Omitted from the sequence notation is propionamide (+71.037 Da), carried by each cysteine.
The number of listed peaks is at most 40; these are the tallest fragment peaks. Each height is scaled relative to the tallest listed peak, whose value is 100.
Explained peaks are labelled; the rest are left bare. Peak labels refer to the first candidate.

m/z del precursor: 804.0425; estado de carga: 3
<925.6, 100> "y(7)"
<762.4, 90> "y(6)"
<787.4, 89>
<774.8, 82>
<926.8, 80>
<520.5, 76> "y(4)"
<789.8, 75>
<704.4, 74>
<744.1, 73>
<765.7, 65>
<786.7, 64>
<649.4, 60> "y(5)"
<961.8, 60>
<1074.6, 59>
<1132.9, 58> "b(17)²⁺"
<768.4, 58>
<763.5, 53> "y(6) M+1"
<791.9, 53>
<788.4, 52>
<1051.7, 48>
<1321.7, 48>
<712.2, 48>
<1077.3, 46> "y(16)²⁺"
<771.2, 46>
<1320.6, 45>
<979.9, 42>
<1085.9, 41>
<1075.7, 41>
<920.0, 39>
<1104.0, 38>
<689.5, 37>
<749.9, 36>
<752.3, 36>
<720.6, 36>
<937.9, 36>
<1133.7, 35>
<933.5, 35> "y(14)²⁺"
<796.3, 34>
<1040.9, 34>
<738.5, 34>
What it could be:
* EQWTKYEEEN[Deamidated]FYLEPYLK (80%)
Observed mass: 2409.106 Da

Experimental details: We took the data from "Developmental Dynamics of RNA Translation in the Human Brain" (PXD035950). The origin of the sample is Homo sapiens. Conditions of this sample: material: neurons. Peptides were generated by digestion with trypsin. Fragmentation was carried out by CID, with LTQ Orbitrap Velos as the instrument. MS2 resolution: low (0.5 m/z tolerance).